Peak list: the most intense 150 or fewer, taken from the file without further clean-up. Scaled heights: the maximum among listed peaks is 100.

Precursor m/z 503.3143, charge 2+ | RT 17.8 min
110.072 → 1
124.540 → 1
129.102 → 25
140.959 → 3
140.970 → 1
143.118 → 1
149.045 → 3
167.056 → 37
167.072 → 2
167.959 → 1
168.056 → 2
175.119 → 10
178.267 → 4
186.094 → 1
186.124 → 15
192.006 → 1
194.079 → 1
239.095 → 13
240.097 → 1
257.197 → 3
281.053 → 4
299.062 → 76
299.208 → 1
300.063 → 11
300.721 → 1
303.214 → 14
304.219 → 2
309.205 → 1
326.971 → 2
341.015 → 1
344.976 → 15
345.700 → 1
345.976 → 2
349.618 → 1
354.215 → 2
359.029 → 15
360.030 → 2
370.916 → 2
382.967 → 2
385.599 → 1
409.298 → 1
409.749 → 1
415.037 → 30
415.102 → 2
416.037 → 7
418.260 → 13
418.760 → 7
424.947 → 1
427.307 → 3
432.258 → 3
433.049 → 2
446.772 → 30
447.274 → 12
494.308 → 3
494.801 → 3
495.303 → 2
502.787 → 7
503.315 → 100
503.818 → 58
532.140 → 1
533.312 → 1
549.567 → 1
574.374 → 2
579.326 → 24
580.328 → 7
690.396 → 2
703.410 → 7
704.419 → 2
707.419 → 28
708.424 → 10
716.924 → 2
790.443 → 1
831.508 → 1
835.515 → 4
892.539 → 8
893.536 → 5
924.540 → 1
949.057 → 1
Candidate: IGKKFEKR
Reliability: 99%
Other possibilities: none
Modified residues: none
Precursor mass error: +0.9 ppm
Explained intensity: 54%
Backbone bonds with an ion: 7 of 7
Species: Homo sapiens
Residues the ladder does not order: none
Explained peaks: parent^2+ (503.315), parent^2+ isotope (503.818), y7^2+ (446.772), y5 (707.419), y4 (579.326), y2 (303.214), y6^2+ (418.260), y7^2+ isotope (447.274), y5 isotope (708.424), y1 (175.119), y7 (892.539), b6 (703.410), y4 isotope (580.328), y6^2+ isotope (418.760), y7 isotope (893.536), y6 (835.515), parent-NH3^2+ (494.801), y3 (432.258), b4 (427.307), parent-H2O^2+ (494.308), y2 isotope (304.219), y5-NH3 (690.396), b5 (574.374), b6 isotope (704.419), y5^2+ (354.215), parent-NH3^2+ isotope (495.303), int KKFE (533.312), b7 (831.508), b3 (299.208), y6-NH3^2+ (409.749), y5-NH3^2+ (345.700), a2 (143.118)

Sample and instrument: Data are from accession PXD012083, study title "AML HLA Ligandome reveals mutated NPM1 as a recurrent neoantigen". The origin of the sample is Homo sapiens. The sample: clinical group: acute myeloid leukemia; extract: HLA-bound peptides (immunoprecipitation). Prep note: protease digestion skipped. Fragmentation: HCD.